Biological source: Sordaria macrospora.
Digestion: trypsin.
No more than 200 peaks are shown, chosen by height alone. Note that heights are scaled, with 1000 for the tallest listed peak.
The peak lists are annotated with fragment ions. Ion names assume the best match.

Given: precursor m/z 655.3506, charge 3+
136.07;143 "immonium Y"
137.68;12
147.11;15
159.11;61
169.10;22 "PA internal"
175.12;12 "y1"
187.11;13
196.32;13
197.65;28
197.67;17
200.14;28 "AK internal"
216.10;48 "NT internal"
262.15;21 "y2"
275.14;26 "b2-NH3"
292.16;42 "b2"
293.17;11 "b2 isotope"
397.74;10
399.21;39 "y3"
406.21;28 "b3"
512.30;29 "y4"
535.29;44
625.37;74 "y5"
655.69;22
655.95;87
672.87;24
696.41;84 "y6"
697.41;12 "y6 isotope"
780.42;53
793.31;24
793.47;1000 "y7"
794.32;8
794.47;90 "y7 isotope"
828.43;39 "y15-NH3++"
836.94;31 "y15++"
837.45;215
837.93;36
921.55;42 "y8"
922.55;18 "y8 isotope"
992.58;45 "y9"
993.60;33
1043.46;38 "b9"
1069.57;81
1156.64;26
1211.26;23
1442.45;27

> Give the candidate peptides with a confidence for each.
YKNTNTSYAKPALIHSR
P(correct): 99%